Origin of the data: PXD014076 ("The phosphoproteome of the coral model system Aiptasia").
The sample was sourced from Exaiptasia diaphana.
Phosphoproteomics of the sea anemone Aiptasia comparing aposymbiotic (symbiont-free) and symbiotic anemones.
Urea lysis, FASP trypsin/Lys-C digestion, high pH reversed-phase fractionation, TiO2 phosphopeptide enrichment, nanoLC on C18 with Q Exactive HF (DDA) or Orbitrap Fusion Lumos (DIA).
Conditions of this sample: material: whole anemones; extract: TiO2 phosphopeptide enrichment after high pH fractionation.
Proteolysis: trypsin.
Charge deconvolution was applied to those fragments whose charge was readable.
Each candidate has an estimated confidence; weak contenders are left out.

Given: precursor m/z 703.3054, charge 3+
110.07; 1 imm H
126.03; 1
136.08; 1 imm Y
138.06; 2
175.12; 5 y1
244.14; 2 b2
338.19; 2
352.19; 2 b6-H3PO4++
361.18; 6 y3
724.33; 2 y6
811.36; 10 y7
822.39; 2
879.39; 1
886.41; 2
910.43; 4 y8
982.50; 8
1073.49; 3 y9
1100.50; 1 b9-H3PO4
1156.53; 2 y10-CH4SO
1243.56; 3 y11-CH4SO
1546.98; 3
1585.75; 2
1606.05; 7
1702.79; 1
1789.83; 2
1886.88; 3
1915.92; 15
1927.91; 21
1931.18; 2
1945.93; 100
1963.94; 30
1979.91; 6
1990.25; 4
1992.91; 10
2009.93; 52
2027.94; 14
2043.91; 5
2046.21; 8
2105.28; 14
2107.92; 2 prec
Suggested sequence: RSS[Phospho]RPHSM[Oxidation]YVSYAEGER (moderate); alternatively RS[Phospho]SRPHSM[Oxidation]YVSYAEGER (very low); alternatively RSSRPHS[Phospho]M[Oxidation]YVSYAEGER (very low)
The doubt is over which residue is modified.
Protein: Uncharacterized protein (A0A913XQA7); Organism: Exaiptasia diaphana